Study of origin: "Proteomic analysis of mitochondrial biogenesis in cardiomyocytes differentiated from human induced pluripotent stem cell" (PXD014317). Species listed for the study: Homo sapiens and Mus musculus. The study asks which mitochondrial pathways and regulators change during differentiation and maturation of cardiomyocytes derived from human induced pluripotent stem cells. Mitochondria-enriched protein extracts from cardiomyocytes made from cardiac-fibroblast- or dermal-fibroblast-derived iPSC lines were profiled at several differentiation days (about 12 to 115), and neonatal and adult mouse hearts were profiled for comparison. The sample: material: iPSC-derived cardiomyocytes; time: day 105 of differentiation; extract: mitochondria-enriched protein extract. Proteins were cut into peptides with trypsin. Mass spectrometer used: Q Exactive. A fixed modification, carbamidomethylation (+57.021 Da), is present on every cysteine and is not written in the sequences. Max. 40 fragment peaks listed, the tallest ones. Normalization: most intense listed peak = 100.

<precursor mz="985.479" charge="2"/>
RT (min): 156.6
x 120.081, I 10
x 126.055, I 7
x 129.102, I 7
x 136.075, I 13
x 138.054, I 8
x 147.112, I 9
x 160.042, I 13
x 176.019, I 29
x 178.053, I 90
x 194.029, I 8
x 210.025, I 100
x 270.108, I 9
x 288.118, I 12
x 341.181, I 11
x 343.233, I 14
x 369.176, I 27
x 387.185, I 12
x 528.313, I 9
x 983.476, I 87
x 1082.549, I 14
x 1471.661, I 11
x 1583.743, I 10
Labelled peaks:
y(1) 147.112
y(3) 343.233
y(6) 528.313
y(10) 983.476
y(11) 1082.549
b(3) 288.118
b(4) 387.185
y(1)-H2O 129.102
b(3)-H2O 270.108
b(4)-H2O 369.176
Interpretation: ESAVLSWDVPENDGGAPVK
Match confidence: probable
Mods: none | Molecular formula: C86H132N22O31 | Calculated monoisotopic mass: 1968.9429 Da | Bonds covered: 7 of 18 | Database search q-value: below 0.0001 | From protein: Titin (TTN, Q8WZ42) | Position in protein: 27219-27237 | Organism: Homo sapiens | Order not shown by the fragments: E1-A3, L5-D8, P10-D13, G14-A16, P17-V18